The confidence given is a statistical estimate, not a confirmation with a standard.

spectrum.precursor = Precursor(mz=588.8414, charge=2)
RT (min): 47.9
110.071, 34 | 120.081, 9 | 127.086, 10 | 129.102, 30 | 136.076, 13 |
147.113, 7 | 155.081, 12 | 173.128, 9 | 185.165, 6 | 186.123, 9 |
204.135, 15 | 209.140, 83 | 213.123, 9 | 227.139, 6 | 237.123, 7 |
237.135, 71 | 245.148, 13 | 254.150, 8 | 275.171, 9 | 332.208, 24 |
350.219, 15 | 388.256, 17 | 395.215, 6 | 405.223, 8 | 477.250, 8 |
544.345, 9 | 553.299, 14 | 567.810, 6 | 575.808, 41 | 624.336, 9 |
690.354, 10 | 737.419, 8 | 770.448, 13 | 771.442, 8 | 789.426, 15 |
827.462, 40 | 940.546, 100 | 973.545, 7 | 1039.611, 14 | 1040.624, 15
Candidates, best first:
1. HVIGPEGVLAGK (99%)
PTMs: none | Elemental formula: C53H89N15O15 | Theoretical neutral mass: 1175.6663 Da | Precursor mass error: +1.7 ppm | Bonds covered: 10 of 11 | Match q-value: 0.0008 | Protein: ATP-binding cassette sub-family C member 3 (ABCC3, O15438) | Location: 792-803 | Organism: Homo sapiens | Observed mass: 1175.668 Da | Residues the ladder does not order: P5-E6
Interpreted peaks:
| m/z | ion |
|---|---|
| 110.071 | H immonium |
| 127.086 | internal GP-CO |
| 129.102 | y1-H2O |
| 147.113 | y1 |
| 155.081 | internal GP |
| 186.123 | y2-H2O |
| 204.135 | y2 |
| 209.140 | a2 |
| 237.135 | b2 |
| 275.171 | y3 |
| 332.208 | b3-H2O |
| 350.219 | b3 |
| 388.256 | y4 |
| 395.215 | b8 2+ |
| 544.345 | y6 |
| 690.354 | b7 |
| 770.448 | y8 |
| 789.426 | b8 |
| 827.462 | y9 |
| 940.546 | y10 |
| 973.545 | b10 |
| 1039.611 | y11 |

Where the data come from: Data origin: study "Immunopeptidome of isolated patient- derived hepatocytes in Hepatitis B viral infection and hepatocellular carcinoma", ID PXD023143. organism=Homo sapiens. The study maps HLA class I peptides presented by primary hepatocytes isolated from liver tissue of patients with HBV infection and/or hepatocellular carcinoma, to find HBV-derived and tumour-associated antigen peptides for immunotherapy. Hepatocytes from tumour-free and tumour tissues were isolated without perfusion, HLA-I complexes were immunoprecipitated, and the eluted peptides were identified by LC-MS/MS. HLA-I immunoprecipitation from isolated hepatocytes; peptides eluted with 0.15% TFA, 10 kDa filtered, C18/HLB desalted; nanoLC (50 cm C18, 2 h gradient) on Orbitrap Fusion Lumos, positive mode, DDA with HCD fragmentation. Sample details: extract: HLA-I bound peptides (immunoprecipitation). Note that the peptides were measured with no protease digestion. For these measurements the instrument was Orbitrap Fusion Lumos and fragmentation was done by HCD.